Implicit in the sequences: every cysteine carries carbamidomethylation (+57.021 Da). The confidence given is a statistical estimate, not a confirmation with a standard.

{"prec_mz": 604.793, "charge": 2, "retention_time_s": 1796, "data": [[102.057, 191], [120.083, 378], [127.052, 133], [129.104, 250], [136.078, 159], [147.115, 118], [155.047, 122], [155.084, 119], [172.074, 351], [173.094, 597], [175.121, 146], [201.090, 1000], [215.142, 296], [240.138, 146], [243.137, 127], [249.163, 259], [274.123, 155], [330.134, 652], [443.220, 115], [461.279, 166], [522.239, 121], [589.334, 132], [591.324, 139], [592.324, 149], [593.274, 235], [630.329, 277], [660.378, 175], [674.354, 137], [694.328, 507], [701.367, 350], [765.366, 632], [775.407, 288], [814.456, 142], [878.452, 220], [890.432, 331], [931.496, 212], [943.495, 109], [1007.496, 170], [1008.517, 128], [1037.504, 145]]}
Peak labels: 147.115 is y1+ +K | 461.279 is y4+ +TNV | 589.334 is y5+ +Q | 660.378 is y6+ +A | 775.407 is y7+ +D | 890.432 is y8+ +D | 1037.504 is y9+ +F | 172.074 is b2+ +GN | 129.104 is y1-H2O+ | 155.047 is b2-NH3+ | 120.083 is F immonium
First choice: GNFDDAQTNVK (90%)
PTMs: none
Calculated mass: 1207.5469 Da
Cleavages seen: 7 of 10
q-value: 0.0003

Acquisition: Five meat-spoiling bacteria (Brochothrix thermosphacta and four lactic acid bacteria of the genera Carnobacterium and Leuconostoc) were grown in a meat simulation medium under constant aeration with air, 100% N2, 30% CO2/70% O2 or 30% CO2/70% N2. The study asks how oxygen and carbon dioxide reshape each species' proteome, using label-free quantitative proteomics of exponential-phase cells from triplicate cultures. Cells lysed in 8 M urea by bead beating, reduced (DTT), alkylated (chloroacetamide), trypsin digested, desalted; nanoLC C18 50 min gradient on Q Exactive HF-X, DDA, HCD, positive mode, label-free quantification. The sample: material: bacterial cells; medium: meat simulation medium; time: exponential growth phase. The digestion used trypsin. Fragmentation by HCD; spectra measured on Q Exactive HF-X.